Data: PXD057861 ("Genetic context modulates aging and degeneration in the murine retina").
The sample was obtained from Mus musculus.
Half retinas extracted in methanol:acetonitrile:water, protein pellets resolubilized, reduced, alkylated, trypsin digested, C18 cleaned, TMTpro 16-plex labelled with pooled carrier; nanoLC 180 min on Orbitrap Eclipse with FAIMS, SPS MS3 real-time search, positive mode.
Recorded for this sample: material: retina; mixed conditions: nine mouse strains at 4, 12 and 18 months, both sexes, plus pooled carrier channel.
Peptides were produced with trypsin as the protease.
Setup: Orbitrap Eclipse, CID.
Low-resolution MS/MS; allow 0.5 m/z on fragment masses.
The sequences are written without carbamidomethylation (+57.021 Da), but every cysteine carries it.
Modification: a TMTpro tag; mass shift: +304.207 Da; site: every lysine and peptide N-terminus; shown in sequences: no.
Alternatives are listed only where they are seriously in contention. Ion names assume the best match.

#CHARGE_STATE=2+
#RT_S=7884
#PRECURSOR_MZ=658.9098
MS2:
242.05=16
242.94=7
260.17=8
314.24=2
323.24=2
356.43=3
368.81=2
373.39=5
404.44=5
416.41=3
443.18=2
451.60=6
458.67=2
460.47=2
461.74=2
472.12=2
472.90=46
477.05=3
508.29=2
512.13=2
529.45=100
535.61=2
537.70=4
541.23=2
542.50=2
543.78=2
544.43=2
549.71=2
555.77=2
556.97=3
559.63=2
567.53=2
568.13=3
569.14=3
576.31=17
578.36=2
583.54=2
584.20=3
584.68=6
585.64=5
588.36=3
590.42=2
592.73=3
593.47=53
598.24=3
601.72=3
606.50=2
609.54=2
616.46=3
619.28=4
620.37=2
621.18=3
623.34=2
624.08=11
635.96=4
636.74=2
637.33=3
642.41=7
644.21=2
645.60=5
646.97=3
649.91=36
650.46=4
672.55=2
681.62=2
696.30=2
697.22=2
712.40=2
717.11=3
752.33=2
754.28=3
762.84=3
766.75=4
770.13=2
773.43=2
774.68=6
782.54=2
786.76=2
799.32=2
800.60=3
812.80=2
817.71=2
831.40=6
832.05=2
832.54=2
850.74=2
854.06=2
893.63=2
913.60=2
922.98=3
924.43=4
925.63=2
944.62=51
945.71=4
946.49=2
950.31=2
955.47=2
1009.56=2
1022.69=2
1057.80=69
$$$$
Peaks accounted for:
260.17: y2
373.39: y3
800.60: y7
404.44: b1
645.60: b3
774.68: b4
944.62: b6
1057.80: b7
242.05: y2-H2O
649.91: precursor-H2O++
945.71: b6 isotope
Rank 1: VLQEGLLQL (confidence 99%)
PTMs: only the fixed ones
Molecular formula: C54[13C]7H106N12[15N]2O17
Mass error: +1.1 ppm
Matched intensity: 32%
Bonds covered: 6 of 8
Precursor neutral mass: 1315.805 Da
Cleavage: one end was not made by the enzyme
Order not fixed by the main ion series: G5-L6, Q8-L9